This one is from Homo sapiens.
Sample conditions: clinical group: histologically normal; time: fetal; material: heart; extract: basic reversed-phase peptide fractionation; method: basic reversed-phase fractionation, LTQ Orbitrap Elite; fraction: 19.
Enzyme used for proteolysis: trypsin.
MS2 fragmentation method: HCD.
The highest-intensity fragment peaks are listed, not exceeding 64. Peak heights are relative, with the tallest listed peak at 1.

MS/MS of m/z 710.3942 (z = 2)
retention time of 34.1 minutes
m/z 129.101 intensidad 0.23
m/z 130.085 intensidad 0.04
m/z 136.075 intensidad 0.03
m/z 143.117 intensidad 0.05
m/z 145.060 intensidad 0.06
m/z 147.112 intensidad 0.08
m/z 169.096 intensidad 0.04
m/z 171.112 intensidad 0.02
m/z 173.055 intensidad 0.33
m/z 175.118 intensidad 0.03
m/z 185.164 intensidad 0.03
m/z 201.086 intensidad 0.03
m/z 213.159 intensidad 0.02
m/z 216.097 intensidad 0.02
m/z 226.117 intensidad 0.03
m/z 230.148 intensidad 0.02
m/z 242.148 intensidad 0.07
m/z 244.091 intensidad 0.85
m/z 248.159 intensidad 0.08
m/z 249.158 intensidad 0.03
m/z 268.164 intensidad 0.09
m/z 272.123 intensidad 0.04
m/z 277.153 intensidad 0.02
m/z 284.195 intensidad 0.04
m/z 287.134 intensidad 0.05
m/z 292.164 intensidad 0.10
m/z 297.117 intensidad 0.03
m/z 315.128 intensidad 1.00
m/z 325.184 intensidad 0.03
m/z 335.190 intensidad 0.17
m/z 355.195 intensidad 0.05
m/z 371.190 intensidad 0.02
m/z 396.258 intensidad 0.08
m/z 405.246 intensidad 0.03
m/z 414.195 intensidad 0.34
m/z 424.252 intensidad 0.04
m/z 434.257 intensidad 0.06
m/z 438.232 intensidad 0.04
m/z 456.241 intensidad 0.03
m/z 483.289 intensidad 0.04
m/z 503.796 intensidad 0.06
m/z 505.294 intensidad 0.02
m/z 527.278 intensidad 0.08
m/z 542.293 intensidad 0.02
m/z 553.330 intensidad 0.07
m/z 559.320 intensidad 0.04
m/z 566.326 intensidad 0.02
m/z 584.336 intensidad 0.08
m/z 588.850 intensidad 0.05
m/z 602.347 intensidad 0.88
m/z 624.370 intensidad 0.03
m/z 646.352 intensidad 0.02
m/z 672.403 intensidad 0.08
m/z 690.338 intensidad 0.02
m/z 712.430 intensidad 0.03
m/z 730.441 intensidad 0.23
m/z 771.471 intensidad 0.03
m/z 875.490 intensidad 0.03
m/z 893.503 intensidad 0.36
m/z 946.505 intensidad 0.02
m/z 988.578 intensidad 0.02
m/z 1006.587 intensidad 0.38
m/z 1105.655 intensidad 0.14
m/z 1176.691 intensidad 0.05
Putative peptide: (+43.01)-EAAVLYKPAVSTK 99%
PTMs: carbamylation on the N-terminus
Molecular formula: C64H106N16O20
Error: -2.2 ppm
Organism: Homo sapiens
Measured neutral mass: 1418.774 Da
Residues whose order the peaks leave open: none
Fragment matches:
129.101 y1-H2O
130.085 y1-NH3
136.075 Imm-Y
143.117 internal AV-CO
145.060 a1
147.112 y1
169.096 internal PA
171.112 internal AV
173.055 b1
185.164 internal VL-CO
213.159 internal VL
216.097 a2
230.148 y2-H2O
242.148 internal AAV
244.091 b2
248.159 y2
249.158 internal LY-CO
268.164 internal PAV
277.153 internal LY
284.195 internal AVL
287.134 a3
292.164 internal YK
297.117 b3-H2O
315.128 b3
335.190 y3
355.195 internal PAVS
396.258 internal KPAV
405.246 internal LYK
414.195 b4
434.257 y4
456.241 internal PAVST
503.796 y9 2+
505.294 y5
527.278 b5
553.330 y10 2+
584.336 y6-H2O
588.850 y11 2+
602.347 y6
624.370 y12 2+
690.338 b6
712.430 y7-H2O
730.441 y7
875.490 y8-H2O
893.503 y8
988.578 y9-H2O
1006.587 y9
1105.655 y10
1176.691 y11